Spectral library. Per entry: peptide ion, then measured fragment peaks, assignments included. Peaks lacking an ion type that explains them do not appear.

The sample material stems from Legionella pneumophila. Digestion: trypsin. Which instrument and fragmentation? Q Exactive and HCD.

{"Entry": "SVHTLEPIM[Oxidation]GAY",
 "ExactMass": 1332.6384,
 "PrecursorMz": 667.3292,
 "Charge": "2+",
 "mz_values": [110.072, 136.076, 182.081, 187.108, 253.118, 276.101, 324.167, 358.180, 382.701, 425.214, 481.241, 512.760, 520.288, 538.299, 541.272, 649.330, 764.394, 859.468, 877.478],
 "intensity_values": [22, 64, 100, 14, 15, 33, 19, 30, 26, 26, 16, 31, 18, 20, 30, 23, 17, 18, 44],
 "ann": ["imm. H", "imm. Y", "y1", "b2", "y2", "internal-M[Oxidation]GA", "b3", "internal-PIM[Oxidation]", "b7²⁺", "b4", "internal-HTLE", "b9²⁺", "b5-H2O", "b5", "b10²⁺", "b6-H2O", "b7", "b8-H2O", "b8"]}
How sure: 99%